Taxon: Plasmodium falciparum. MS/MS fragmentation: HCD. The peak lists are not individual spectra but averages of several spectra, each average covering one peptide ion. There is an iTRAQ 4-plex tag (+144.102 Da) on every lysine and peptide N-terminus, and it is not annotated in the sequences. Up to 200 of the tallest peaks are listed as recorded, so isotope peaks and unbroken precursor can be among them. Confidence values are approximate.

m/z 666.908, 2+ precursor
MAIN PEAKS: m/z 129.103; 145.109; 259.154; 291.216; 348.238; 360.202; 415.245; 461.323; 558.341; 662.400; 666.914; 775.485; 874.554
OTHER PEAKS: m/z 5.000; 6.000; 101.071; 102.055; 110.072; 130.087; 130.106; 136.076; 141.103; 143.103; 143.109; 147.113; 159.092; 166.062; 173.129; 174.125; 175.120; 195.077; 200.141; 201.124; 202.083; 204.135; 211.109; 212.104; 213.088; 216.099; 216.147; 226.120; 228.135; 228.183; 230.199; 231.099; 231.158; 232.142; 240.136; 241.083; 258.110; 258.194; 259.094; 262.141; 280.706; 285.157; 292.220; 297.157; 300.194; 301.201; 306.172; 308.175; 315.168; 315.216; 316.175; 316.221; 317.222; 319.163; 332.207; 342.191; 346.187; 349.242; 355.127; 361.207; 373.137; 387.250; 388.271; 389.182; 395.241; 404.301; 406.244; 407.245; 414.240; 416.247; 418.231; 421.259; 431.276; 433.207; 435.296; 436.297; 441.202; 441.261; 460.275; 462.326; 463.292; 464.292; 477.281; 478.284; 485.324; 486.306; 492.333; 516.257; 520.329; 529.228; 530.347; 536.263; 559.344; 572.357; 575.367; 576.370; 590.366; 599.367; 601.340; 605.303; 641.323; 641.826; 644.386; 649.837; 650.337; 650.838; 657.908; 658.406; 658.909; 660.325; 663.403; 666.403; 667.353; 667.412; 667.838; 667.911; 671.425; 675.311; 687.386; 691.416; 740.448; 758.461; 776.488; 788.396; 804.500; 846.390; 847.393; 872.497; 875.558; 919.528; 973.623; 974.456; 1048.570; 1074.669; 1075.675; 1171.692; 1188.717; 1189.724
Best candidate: NTVVISNIGK
Probability: 99%
Modifications: only the fixed ones
Theoretical neutral mass: 1331.8016 Da
Bond coverage: 9 of 9
Order not shown by the fragments: none
Peak labels: 145.109 whole tag; 173.129 internal TV-CO; 200.141 internal NI-CO; 201.124 internal TV; 202.083 internal SN; 228.135 internal NI; 231.158 a1; 259.154 b1; 285.157 internal NIG; 291.216 y1; 292.220 y1 13C; 297.157 internal ISN-H2O; 300.194 internal TVV; 315.168 internal ISN; 332.207 a2; 342.191 b2-H2O; 348.238 y2; 349.242 y2 13C; 360.202 b2; 361.207 b2 13C; 414.240 internal VISN; 431.276 a3; 441.261 b3-H2O; 461.323 y3; 462.326 y3 13C; 530.347 a4; 558.341 b4; 559.344 b4 13C; 575.367 y4; 576.370 y4 13C; 644.386 y5-H2O; 657.908 precursor-H2O++; 658.406 precursor-H2O++ 13C; 658.909 precursor-H2O++ 13C2; 662.400 y5; 663.403 y5 13C; 666.914 precursor++; 667.412 precursor++ 13C; 667.911 precursor++ 13C2; 671.425 b5; 740.448 b6-H2O; 758.461 b6; 775.485 y6; 776.488 y6 13C; 872.497 b7; 874.554 y7; 875.558 y7 13C; 973.623 y8; 1074.669 y9; 1075.675 y9 13C